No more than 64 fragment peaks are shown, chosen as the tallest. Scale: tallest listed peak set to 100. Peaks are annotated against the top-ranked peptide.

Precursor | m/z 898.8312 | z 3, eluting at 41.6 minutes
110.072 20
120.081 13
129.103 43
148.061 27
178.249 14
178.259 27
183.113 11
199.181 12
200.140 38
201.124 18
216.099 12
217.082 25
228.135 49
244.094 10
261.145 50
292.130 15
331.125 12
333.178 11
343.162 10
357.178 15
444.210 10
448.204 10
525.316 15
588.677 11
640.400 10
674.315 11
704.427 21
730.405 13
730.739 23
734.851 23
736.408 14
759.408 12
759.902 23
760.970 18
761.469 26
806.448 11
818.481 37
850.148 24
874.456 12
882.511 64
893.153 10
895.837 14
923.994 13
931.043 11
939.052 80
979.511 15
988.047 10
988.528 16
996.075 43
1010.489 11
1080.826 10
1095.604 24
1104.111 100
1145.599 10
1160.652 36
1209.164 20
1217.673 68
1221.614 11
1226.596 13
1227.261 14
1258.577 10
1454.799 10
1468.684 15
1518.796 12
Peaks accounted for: 148.061 -> y1 +E, 261.145 -> y2 +L, 640.400 -> b11 2+, 704.427 -> b12 2+ +Q, 760.970 -> b13 2+ +I, 818.481 -> b14 2+ +D, 882.511 -> b15 2+ +Q, 939.052 -> b16 2+ +I, 996.075 -> b17 2+ +N, 1104.111 -> b19 2+ +TD, 1160.652 -> b20 2+ +L, 1217.673 -> b21 2+ +N, 357.178 -> y3-H2O, 1095.604 -> b19-NH3 2+, 1209.164 -> b21-NH3 2+, 199.181 -> a2, 893.153 -> parent-NH3 3+, 200.140 -> int(KA), 216.099 -> int(NT), 217.082 -> int(TD), 228.135 -> int(IN), 244.094 -> int(DQ), 331.125 -> int(NTD), 343.162 -> int(IND), 444.210 -> int(INTD), 761.469 -> b13 2+ M+1
Likeliest peptide: LINDRLKKANLQIDQINTDLNLE (98%)
Modified residues: none
Molecular formula: C116H200N34O39
Share of listed intensity explained: 59%
Protein's organism: Homo sapiens
Neutral mass: 2693.472 Da
Order not fixed by the main ion series: L1-L11, T18-D19

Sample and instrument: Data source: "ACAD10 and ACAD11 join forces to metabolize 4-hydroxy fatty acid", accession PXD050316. Sample: Homo sapiens. HA/SBP-tagged ACAD10 affinity-purified from HepG2 lysate with anti-HA or streptavidin beads; S-Trap digestion with trypsin/LysC; nano-LC reversed-phase C18 gradient; Orbitrap Fusion Lumos DDA with HCD, Orbitrap MS1/MS2; Proteome Discoverer Sequest search. Setup: Orbitrap Fusion Lumos, HCD.